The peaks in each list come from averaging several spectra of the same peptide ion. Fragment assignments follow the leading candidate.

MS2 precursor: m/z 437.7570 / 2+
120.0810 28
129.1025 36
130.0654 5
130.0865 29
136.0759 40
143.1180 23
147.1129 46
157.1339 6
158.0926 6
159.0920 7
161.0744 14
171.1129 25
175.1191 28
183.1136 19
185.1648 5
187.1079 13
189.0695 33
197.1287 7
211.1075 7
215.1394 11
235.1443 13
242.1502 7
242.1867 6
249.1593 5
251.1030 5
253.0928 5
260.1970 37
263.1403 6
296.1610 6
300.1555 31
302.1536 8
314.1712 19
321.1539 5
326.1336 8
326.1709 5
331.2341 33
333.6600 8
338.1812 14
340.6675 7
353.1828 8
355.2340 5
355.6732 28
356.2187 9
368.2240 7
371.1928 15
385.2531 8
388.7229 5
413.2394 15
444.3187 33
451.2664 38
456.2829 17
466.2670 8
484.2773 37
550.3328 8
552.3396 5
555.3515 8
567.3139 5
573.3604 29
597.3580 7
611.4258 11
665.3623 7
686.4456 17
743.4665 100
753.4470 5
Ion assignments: 147.1129 (y1); 260.1970 (y2); 331.2341 (y3); 444.3187 (y4); 573.3604 (y5); 686.4456 (y6); 743.4665 (y7); 189.0695 (b2); 302.1536 (b3); 129.1025 (y1-H2O); 130.0865 (y1-NH3); 242.1867 (y2-H2O); 555.3515 (y5-H2O); 161.0744 (a2); 296.1610 (internal ELA-H2O); 300.1555 (internal GLE); 314.1712 (internal ELA); 356.2187 (internal LEL); 413.2394 (internal GLEL)
Ranking:
  MGLELALK [99%]
Mods: none | Formula: C39H71N9O11S | Explained intensity: 49% | Protein's organism: Escherichia coli | Stretches of unproven order: none

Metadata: Organism: Escherichia coli. Fragment ions were generated by HCD.